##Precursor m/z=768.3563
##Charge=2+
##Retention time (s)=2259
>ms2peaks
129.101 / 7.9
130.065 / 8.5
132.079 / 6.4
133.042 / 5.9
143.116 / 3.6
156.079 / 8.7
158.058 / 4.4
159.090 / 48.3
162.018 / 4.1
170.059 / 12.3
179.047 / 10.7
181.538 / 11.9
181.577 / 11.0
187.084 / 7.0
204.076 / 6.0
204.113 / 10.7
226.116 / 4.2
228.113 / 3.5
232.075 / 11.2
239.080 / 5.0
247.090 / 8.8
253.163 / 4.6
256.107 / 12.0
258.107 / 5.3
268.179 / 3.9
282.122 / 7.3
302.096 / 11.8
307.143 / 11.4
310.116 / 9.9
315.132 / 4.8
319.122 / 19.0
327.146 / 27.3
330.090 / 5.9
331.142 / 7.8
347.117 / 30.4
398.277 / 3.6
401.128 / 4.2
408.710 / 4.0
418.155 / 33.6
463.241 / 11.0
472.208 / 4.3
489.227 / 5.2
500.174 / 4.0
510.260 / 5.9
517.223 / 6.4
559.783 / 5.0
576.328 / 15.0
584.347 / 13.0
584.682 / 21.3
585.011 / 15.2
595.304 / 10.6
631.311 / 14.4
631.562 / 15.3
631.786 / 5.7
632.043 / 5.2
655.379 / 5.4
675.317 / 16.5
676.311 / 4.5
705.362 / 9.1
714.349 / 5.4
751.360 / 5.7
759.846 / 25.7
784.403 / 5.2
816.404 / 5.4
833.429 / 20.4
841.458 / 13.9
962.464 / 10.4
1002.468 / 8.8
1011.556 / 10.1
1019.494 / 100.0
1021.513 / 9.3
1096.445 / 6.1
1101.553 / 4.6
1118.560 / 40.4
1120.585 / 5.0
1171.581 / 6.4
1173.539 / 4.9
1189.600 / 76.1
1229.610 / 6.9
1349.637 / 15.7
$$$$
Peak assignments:
- 179.047: y1
- 307.143: y2
- 463.241: y3
- 576.328: y4
- 833.429: y6
- 962.464: y7
- 1019.494: y8
- 1118.560: y9
- 559.783: y9(2+)
- 1189.600: y10
- 595.304: y10(2+)
- 1349.637: y11
- 675.317: y11(2+)
- 347.117: b2
- 418.155: b3
- 517.223: b4
- 816.404: y6-NH3
- 408.710: y6-NH3(2+)
- 1002.468: y8-NH3
- 1171.581: y10-H2O
- 319.122: a2
- 489.227: a4
- 759.846: precursor-NH3(2+)
- 232.075: C[+57.0215]A internal
- 258.107: EQ internal
- 315.132: GEQ internal
- 331.142: C[+57.0215]AV internal
- 133.042: C(cam) immonium
- 159.090: W immonium
Ranking:
1. WC[+57.0215]AVGEQELRKC[+57.0215]: 99%
Formula: C64H102N20O20S2; Precursor error: -2.6 ppm; Protein: Lactotransferrin (LTF, P02788); Protein's organism: Homo sapiens; Precursor neutral mass: 1534.698 Da; Stretches of unproven order: Q7-E8

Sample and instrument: Sample origin: Homo sapiens. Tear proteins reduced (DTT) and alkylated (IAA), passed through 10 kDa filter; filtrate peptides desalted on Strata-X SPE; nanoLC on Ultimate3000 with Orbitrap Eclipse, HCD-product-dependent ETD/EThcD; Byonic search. The sample: material: tear fluid; extract: endogenous peptides (10 kDa filtrate). The analysis was done without digesting the sample with a protease. These are HCD spectra acquired on Orbitrap Eclipse.